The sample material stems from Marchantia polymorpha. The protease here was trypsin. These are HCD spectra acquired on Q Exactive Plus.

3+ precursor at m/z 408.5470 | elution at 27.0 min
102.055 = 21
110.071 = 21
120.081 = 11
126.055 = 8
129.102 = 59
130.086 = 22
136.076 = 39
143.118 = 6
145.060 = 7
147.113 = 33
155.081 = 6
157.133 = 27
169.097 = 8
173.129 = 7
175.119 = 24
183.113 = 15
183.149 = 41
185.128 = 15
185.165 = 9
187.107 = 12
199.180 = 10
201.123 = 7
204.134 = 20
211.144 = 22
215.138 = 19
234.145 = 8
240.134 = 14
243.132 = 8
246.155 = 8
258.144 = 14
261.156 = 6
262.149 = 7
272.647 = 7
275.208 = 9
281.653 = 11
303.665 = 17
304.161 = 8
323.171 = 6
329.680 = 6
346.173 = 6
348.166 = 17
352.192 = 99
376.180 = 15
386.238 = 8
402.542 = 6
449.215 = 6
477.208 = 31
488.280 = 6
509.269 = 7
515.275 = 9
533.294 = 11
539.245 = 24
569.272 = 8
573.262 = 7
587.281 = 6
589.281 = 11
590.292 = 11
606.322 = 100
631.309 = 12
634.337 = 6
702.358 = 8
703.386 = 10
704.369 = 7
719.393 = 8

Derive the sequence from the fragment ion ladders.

At charge 3+, a precursor m/z of 408.5470 gives a neutral mass of 1222.619 Da.

y ladder, read from the C-terminal end, beginning with water plus a proton (19.018):
y1 147.113: +128.095 = K
y2 275.208: +128.095 = K
y4 533.294: +258.086 = maybe E + E
y5 634.337: +101.043 = T
Last y ion to MH+: 589.29 = a gap of unknown composition

Stepping through the b ions from the N-terminus, beginning from a proton (1.007):
b 348.166: +347.159 = a gap of unknown composition
b 477.208: +129.042 = E
b 590.292: +113.084 = L/I

Reading, N- to C-terminus: [347.159 Da]ELT[258.086 Da]KK (unresolved stretches are given as masses). L is written for L/I.

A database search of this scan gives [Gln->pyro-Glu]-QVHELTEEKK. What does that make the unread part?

Gap 347.159 -> [Gln->pyro-Glu]-QVH (347.159)
Gap 258.086 -> EE (258.085)
Total: 1222.619 Da calculated, 1222.619 Da from the precursor.

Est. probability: 99%
Identified fragments:
m/z 102.055: immonium E
m/z 110.071: immonium H
m/z 129.102: y1-H2O
m/z 130.086: y1-NH3
m/z 147.113: y1
m/z 183.113: a2
m/z 258.144: y4-H2O²⁺
m/z 275.208: y2
m/z 346.173: b6²⁺
m/z 348.166: b3
m/z 386.238: y3-H2O
m/z 402.542: precursor-H2O³⁺
m/z 449.215: a4
m/z 477.208: b4
m/z 533.294: y4
m/z 573.262: b5-NH3
m/z 590.292: b5
m/z 634.337: y5